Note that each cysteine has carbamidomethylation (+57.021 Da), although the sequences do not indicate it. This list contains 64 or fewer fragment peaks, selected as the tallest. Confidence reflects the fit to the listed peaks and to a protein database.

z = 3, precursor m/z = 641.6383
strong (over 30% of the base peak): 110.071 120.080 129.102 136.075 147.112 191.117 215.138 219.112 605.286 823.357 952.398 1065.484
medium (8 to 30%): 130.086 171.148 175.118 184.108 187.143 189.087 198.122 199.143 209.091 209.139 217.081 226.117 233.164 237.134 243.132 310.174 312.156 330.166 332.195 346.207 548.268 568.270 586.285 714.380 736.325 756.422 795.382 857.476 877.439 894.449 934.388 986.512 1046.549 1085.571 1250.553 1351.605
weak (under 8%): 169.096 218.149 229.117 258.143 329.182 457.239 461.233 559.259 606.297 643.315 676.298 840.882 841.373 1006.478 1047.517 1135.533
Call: NKSEITDEEYKEFYK
Estimated probability: 99%
Also possible: none close
Chemical formula: C86H127N19O31; Precursor mass error: -0.8 ppm; Matched intensity: 33%; Order taken from the database: N1-K2, S3-I5
Labelled peaks:
147.11: y1
310.17: y2
457.24: y3
586.29: y4
714.38: y5
877.44: y6
1006.48: y7
1135.53: y8
568.27: y8(2+)
1250.55: y9
1351.61: y10
676.30: y10(2+)
840.88: y13(2+)
129.10: y1-H2O
130.09: y1-NH3
559.26: y8-H2O(2+)
226.12: b2-NH3
312.16: int. SEI-H2O
330.17: int. SEI
120.08: immonium F
136.08: immonium Y
Looks chimeric with: AFLESMGSDQAK [z=2] - y2 218.15, b2 219.11, b3 332.20, y3 346.21, y4 461.23, b5 548.27, y6 605.29, b7 736.33, b8 823.36, y9 952.40, y10 1065.48

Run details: Recorded for this sample: organism: human gut metagenome; material: feces (ex vivo cultured gut microbiota). For digestion, trypsin was used. Which instrument and fragmentation? Orbitrap Exploris 480 and HCD.